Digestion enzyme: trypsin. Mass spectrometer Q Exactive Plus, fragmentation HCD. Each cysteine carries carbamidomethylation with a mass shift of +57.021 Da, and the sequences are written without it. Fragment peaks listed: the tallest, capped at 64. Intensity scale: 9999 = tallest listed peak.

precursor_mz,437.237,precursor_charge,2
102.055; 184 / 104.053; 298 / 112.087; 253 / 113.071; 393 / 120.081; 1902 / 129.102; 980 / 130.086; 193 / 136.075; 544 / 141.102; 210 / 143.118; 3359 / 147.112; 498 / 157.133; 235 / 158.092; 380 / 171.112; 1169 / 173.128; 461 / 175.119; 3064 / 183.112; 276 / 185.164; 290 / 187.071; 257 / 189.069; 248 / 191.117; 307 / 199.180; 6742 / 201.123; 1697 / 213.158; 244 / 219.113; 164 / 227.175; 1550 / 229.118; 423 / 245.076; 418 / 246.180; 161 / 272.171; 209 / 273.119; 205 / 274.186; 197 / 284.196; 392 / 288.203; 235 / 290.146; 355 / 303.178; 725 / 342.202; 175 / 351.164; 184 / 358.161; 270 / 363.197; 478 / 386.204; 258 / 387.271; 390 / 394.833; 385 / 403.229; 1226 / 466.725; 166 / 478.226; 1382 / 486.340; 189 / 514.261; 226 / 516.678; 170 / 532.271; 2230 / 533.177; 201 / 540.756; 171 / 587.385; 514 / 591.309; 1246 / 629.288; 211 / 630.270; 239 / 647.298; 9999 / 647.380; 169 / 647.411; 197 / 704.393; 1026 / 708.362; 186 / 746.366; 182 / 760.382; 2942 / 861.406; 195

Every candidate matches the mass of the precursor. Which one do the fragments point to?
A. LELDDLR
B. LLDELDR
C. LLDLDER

B

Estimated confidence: very strong, 98%
Peak annotations:
imm E	102.06
imm R-NH3	112.09
y1-NH3	158.09
y1	175.12
a2	199.18
int. LD-CO	201.12
b2	227.18
int. LD	229.12
int. DE	245.08
y2-NH3	273.12
y2	290.15
b3	342.20
int. LDE	358.16
y3-NH3	386.20
y3	403.23
y4-H2O	514.26
y4	532.27
y5-H2O	629.29
y5-NH3	630.27
y5	647.30
y6	760.38